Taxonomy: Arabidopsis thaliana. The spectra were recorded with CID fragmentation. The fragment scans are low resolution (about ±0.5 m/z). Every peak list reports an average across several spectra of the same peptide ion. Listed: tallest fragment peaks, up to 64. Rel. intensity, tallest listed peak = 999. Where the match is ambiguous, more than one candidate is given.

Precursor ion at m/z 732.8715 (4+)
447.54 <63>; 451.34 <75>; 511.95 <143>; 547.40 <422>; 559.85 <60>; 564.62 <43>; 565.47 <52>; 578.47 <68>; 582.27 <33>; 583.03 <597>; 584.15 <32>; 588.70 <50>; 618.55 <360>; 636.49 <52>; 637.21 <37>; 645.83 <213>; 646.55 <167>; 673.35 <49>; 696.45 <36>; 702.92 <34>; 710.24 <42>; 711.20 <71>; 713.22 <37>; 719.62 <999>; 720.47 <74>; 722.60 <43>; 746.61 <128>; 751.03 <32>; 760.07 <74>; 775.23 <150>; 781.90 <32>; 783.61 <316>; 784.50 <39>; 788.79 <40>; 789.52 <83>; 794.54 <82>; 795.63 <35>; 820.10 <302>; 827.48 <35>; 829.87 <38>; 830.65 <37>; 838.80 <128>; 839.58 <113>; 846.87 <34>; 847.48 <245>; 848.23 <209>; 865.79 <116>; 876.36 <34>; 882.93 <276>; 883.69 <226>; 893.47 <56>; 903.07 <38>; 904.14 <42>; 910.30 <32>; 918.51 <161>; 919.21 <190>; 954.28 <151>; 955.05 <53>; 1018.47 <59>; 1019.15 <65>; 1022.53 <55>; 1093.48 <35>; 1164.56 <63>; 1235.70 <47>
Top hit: (itraq8)-SSVSEVEAAAQQFN(deam)GYELDGRPLR
Confidence: 0.98
Runners-up: none
PTMs: an iTRAQ 8-plex tag on the N-terminus and deamidation on N14
Molecular formula: C119[13C]7H198N35[15N]O44
Order not shown by the fragments: S1-V3, S4-E5, N14-R24
What each peak is: {"y11 2+": 645.83, "y12 2+": 719.62, "y13 2+": 783.61, "y14 2+": 847.48, "y15 2+": 882.93, "y16 2+": 918.51, "y17 2+": 954.28, "y18 2+": 1018.47, "b3": 578.47, "b5": 794.54, "b6": 893.47, "b7": 1022.53, "b7 2+": 511.95, "b8": 1093.48, "b8 2+": 547.40, "b9": 1164.56, "b10": 1235.70, "b10 2+": 618.55, "b12 2+": 746.61, "b13 2+": 820.10, "a2": 451.34, "b9 2+ or y15-H2O 3+": 583.03, "b5 isotope": 795.63}